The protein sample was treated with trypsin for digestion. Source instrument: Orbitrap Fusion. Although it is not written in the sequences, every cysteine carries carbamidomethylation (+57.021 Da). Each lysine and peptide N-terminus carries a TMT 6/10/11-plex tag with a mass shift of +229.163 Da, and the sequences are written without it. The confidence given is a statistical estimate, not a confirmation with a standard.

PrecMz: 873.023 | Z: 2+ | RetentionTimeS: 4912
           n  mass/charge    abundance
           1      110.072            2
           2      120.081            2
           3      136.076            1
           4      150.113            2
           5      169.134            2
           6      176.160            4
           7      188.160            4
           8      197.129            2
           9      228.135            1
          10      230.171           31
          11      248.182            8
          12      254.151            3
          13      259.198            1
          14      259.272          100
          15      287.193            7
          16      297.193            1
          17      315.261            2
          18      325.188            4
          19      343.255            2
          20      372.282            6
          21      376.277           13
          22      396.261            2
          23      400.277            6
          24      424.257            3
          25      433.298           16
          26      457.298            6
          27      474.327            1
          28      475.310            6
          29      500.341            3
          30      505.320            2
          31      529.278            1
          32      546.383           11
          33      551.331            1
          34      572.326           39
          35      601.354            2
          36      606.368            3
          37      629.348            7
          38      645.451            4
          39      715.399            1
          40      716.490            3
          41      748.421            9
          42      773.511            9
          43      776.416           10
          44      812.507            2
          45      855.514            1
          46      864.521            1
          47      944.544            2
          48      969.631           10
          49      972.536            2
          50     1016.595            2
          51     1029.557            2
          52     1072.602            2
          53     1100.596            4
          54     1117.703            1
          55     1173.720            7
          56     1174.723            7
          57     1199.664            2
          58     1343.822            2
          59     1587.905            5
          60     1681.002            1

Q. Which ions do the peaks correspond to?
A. y1 (376.277); y2 (433.298); y3 (546.383); y4 (645.451); y5 (716.490); y6 (773.511); y8 (969.631); y10 (1173.720); b1 (287.193); b2 (400.277); b3 (457.298); b4 (572.326); b5 (629.348); b6 (776.416); b8 (972.536); b9 (1029.557); b10 (1100.596); b11 (1199.664); a1 (259.198); a2 (372.282); a5 (601.354); a6 (748.421); a8 (944.544); a10 (1072.602); internal-PV-CO (169.134); internal-PV (197.129); internal-VGA (228.135); internal-PVG (254.151); internal-PVGA (325.188); internal-PVGAV (424.257); F immonium (120.081); cleaved tag (230.171); y10 isotope (1174.723)

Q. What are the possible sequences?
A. GLGN[Deamidated]GFPVGAVIGK
Probability: 0.99